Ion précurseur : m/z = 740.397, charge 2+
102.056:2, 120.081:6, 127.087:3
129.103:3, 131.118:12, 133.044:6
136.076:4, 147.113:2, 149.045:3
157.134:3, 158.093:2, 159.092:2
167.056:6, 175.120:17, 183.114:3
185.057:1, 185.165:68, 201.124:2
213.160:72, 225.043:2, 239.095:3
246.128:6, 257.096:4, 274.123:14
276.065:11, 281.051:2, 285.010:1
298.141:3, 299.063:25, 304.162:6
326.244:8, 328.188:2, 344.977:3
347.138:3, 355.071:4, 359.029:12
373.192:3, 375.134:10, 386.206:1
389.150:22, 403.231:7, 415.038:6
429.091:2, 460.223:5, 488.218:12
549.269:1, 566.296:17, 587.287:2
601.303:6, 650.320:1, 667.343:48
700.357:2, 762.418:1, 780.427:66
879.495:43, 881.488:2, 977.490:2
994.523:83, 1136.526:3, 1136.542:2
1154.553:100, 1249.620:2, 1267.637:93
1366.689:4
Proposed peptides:
- LVLC(cam)DVLTYVER, 99%
Modifications: carbamidomethylation on C4 | Explained intensity: 85% | Bond coverage: 10 of 11 | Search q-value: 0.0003
Matched peaks:
* 1154.553 = y9
* 1267.637 = y10
* 994.523 = y8
* 213.160 = b2
* 185.165 = a2
* 780.427 = y6
* 667.343 = y5
* 879.495 = y7
* 389.150 = internal-LC(cam)D
* 566.296 = y4
* 175.120 = y1
* 274.123 = internal-LC(cam)
* 488.218 = internal-VLC(cam)D
* 276.065 = internal-C(cam)D
* 375.134 = internal-C(cam)DV
* 326.244 = b3
* 403.231 = y3
* 133.044 = C(cam) immonium
* 601.303 = b5
* 246.128 = internal-LC(cam)-CO
* 304.162 = y2
* 136.076 = Y immonium
* 373.192 = internal-VLC(cam)
* 1136.542 = y9-H2O
* 1249.620 = y10-H2O
* 102.056 = E immonium
* 977.490 = y8-NH3
* 158.093 = y1-NH3
* 328.188 = internal-DVL
* 762.418 = y6-H2O
* 386.206 = y3-NH3
* 650.320 = y5-NH3
* 549.269 = y4-NH3

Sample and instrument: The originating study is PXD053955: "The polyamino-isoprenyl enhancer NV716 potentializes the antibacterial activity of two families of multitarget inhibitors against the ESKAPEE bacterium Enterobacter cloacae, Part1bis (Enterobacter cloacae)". The sample was taken from Enterobacter cloacae. Sample conditions: strain: ATCC 23355; material: cell lysate; extract: streptavidin enrichment of click-labelled proteins. Enzyme used for proteolysis: trypsin. The instrument used was Q Exactive Plus. Note that fragments of known charge are reported as if singly charged.